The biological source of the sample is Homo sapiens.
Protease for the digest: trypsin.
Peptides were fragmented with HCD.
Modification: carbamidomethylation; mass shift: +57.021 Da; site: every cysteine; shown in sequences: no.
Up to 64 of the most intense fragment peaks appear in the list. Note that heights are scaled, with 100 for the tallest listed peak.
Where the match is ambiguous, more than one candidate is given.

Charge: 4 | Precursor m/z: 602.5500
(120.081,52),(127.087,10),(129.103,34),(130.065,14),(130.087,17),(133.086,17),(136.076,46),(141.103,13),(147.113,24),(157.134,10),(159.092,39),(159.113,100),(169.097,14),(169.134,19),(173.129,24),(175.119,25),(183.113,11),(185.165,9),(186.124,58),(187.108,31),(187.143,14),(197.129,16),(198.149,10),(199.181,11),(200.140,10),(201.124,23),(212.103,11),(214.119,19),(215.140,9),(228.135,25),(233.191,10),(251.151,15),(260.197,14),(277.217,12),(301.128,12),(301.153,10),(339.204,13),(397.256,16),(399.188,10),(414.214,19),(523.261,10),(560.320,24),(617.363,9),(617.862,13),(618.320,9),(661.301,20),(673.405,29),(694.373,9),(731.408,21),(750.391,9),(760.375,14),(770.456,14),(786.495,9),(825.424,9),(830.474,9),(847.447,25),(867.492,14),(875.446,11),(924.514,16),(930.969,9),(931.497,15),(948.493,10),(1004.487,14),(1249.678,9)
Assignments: [(120.081, "imm(F)"), (129.103, "y1-H2O"), (130.087, "y1-NH3"), (136.076, "imm(Y)"), (147.113, "y1"), (159.092, "imm(W)"), (159.113, "a2"), (169.097, "b2-H2O"), (186.124, "int. VN-CO"), (187.108, "b2"), (214.119, "int. VN"), (251.151, "int. HL"), (260.197, "y2"), (301.128, "int. HY"), (301.153, "b3"), (397.256, "y3"), (414.214, "int. NWL"), (560.320, "y4"), (673.405, "y5"), (786.495, "y6"), (875.446, "y13++"), (930.969, "y14-H2O++"), (1004.487, "y15++"), (1249.678, "y9")]
Possible identities: {"SVNVEQ[+0.9840]TDFHYNWLIYHLK": "weak", "SVNVEQTDFHYNWLIYHLK at M+1": "very weak", "SVNVEQTDFHYN[+0.9840]WLIYHLK": "very weak"}
Protein match: ATP-dependent DNA/RNA helicase DHX36 (DHX36, Q9H2U1)
Taxon: Homo sapiens
Observed mass: 2406.171 Da